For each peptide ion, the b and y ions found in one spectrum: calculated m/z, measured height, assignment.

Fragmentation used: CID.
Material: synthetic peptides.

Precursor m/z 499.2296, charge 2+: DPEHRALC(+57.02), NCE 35
179.048	6	y1+
292.133	2	y2+
328.668	4	y5++
342.130	2	b3+
353.667	3	b6++
393.190	3	y6++
410.209	10	b7++
441.716	100	y7++
479.188	2	b4+
519.271	6	y4+
635.290	1	b5+
656.330	17	y5+
706.327	2	b6+
785.372	3	y6+
819.411	6	b7+

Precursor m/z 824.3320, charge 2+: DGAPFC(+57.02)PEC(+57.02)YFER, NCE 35
451.230	1	y3+
488.214	2	b5+
580.729	2	y8++
614.293	1	y4+
648.245	7	b6+
702.789	100	y10++
738.308	6	y11++
766.818	1	y12++
774.324	2	y5+
1000.419	23	y7+
1034.371	1	b9+
1160.450	9	y8+
1307.518	2	y9+
1404.571	3	y10+

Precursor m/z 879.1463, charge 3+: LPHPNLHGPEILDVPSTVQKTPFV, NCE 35
362.207	10	y3+
463.255	2	y4+
546.783	2	b10++
552.308	18	y10++
591.350	3	y5+
601.843	2	y11++
603.325	6	b11++
659.867	9	b12++
717.380	16	b13++
719.409	7	y6+
766.915	100	b14++
809.442	19	b7+
815.441	7	b15++
818.477	4	y7+
836.961	1	y15++
858.957	5	b16++
866.463	2	b8+
909.481	3	b17++
913.999	2	y17++
919.525	2	y8+
959.015	11	b18++
982.528	2	y18++
1006.557	3	y9+
1023.044	10	b19++
1039.070	1	y19++
1087.092	10	b20++
1103.609	47	y10+
1137.616	24	b21++
1144.618	4	y21++
1186.142	1	b22++
1202.678	5	y11+
1205.643	1	b11+
1259.676	2	b23++
1317.705	4	y12+
1318.727	2	b12+
1430.789	1	y13+
1433.754	2	b13+
1532.822	6	b14+

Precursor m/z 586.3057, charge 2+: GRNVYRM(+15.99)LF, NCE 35
166.086	2	y1+
214.130	24	b2+
279.170	14	y2+
291.657	2	y4++
295.656	2	b5++
328.173	14	b3+
373.706	81	b6++
422.723	5	y6++
426.206	10	y3+
427.241	17	b4+
447.224	50	b7++
479.744	3	y7++
503.766	100	b8++
557.795	100	y8++
590.305	7	b5+
745.370	24	y5+
746.406	26	b6+
844.439	14	y6+
958.482	36	y7+
1006.525	5	b8+

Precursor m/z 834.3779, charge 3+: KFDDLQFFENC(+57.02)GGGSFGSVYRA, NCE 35
246.156	2	y2+
276.171	1	b2+
374.187	2	b6++
391.198	3	b3+
400.208	2	y7++
409.219	17	y3+
443.725	1	y8++
472.235	3	y9++
500.746	3	y10++
506.225	5	b4+
508.288	12	y4+
521.256	1	b8++
529.257	4	y11++
585.777	5	b9++
595.320	14	y5+
609.272	10	y12++
619.309	11	b5+
642.798	5	b10++
652.341	52	y6+
666.294	13	y13++
722.814	21	b11++
730.815	13	y14++
747.367	29	b6+
751.324	9	b12++
779.835	11	b13++
799.410	55	y7+
804.349	100	y15++
808.346	16	b14++
851.862	14	b15++
877.883	34	y16++
886.442	15	y8+
894.436	29	b7+
925.396	24	b16++
941.912	8	y17++
943.463	16	y9+
953.907	14	b17++
997.423	16	b18++
998.455	5	y18++
1000.485	11	y10+
1041.504	20	b8+
1046.957	20	b19++
1055.968	2	y19++
1057.506	26	y11+
1113.481	2	y20++
1128.489	20	b20++
1170.547	13	b9+
1187.016	3	y21++
1217.537	6	y12+
1284.589	5	b10+
1331.580	4	y13+
1444.620	2	b11+
1460.622	2	y14+

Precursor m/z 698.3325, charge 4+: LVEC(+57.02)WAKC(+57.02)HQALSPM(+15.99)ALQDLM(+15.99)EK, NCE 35
276.155	3	y2+
390.184	4	y6++
395.516	1	b9+++
423.191	5	y3+
438.202	2	b10+++
444.226	1	b7++
446.726	10	y7++
461.881	2	b11+++
482.244	5	y8++
499.576	1	b12+++
524.241	1	b8++
528.587	2	b13+++
536.275	8	y4+
555.762	3	y9++
560.938	5	b14+++
581.952	2	y15+++
592.771	2	b9++
604.289	40	y10++
609.949	53	b15+++
633.629	61	b16+++
635.295	7	y16+++
647.805	4	y11++
651.302	32	y5+
656.800	4	b10++
671.323	60	b17+++
677.994	12	y17+++
688.312	6	b5+
692.318	3	b11++
714.009	5	b18+++
748.860	8	b12++
752.352	13	b19+++
759.349	2	b6+
763.699	7	y19+++
779.360	75	y6+
790.046	8	b20+++
792.377	26	b13++
817.043	3	y20+++
839.058	4	b21+++
840.903	10	b14++
860.057	1	y21+++
882.072	4	b22+++
892.444	11	y7+
893.080	5	y22+++
914.421	26	b15++
949.939	100	b16++
952.439	16	y16++
963.482	10	y8+
1006.481	4	b17++
1070.510	1	b18++
1128.024	2	b19++
1184.534	2	b9+

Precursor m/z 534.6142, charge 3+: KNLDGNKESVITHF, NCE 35
166.086	2	y1+
243.145	2	b2+
303.145	11	y2+
356.229	3	b3+
385.711	2	b7++
404.193	15	y3+
450.233	19	b8++
471.256	21	b4+
480.761	4	y8++
493.749	4	b9++
517.277	28	y4+
543.283	3	b10++
566.293	35	y10++
599.825	4	b11++
616.345	10	y5+
623.807	12	y11++
642.321	7	b6+
650.349	10	b12++
680.349	15	y12++
703.377	39	y6+
718.878	35	b13++
737.370	100	y13++
770.416	13	b7+
832.420	17	y7+